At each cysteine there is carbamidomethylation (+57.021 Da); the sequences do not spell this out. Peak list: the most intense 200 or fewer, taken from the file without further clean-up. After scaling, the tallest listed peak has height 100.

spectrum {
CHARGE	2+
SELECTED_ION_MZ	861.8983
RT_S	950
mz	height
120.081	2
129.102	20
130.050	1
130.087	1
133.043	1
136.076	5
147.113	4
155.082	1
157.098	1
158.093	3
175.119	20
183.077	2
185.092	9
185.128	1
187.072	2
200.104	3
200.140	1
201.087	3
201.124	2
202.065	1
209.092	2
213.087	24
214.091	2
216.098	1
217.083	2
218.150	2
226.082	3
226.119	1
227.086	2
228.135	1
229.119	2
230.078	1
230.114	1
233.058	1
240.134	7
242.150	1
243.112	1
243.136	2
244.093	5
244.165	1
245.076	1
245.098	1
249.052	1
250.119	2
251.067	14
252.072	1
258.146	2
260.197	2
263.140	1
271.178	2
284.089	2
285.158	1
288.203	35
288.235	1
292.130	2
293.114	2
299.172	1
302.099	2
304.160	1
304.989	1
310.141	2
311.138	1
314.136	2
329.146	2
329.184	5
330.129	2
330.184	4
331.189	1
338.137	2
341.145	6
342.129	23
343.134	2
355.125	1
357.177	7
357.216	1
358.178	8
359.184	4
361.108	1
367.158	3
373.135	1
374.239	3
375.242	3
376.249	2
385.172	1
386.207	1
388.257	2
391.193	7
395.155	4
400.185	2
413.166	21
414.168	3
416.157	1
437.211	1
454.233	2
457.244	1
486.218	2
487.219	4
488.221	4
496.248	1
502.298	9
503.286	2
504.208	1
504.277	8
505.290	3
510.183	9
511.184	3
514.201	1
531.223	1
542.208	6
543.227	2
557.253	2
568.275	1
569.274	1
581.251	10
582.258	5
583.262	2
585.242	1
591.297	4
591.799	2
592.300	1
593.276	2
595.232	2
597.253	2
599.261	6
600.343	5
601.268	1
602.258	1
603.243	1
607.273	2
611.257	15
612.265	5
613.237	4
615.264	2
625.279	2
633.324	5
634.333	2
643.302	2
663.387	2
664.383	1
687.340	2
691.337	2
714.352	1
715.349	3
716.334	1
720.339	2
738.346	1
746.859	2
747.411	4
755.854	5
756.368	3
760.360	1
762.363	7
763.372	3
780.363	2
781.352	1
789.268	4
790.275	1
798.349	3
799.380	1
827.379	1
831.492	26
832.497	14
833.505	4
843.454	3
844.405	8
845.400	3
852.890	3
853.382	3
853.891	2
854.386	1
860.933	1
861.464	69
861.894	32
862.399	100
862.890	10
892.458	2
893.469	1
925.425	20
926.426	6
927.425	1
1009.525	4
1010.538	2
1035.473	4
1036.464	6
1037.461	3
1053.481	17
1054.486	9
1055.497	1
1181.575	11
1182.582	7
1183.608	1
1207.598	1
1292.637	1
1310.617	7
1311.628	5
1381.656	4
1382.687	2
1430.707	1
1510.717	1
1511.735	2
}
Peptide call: (+26.02)-ADEAEKQYEEISER
ID confidence: 0.90
Monoisotopic mass: 1721.7744 Da; Intensity explained: 35%; Backbone bonds with an ion: 12 of 13; Observed mass: 1721.782 Da
Annotation: 175.119 y1, 304.160 y2, 391.193 y3, 504.277 y4, 633.324 y5, 762.363 y6, 925.425 y7, 1053.481 y8, 1181.575 y9, 591.297 y9 2+, 1310.617 y10, 1381.656 y11, 691.337 y11 2+, 755.854 y12 2+, 213.087 b2, 342.129 b3, 413.166 b4, 542.208 b5, 158.093 y1-NH3, 1035.473 y8-H2O, 1036.464 y8-NH3, 395.155 b4-H2O, 185.092 a2, 314.136 a3, 385.172 a4, 852.890 precursor-H2O 2+, 861.894 precursor 2+, 183.077 internal EA-H2O, 201.087 internal EA, 201.124 internal IS, 217.083 internal SE, 240.134 internal EK-H2O, 245.076 internal DE, 258.146 internal EK, 292.130 internal QY, 293.114 internal YE, 329.184 internal AEK, 330.129 internal EAE, 136.076 imm Y, 214.091 b2 isotope, 343.134 b3 isotope, 414.168 b4 isotope, 591.799 y9 2+ isotope, 592.300 y9 2+ 2nd isotope, 763.372 y6 isotope, 926.426 y7 isotope, 927.425 y7 2nd isotope, 1037.461 y8-NH3 isotope, 1054.486 y8 isotope, 1055.497 y8 2nd isotope, 1182.582 y9 isotope, 1311.628 y10 isotope

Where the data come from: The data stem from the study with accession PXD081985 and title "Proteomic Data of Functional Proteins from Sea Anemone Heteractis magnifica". The sample was digested using trypsin. MS2 spectra: HCD, acquired on Q Exactive.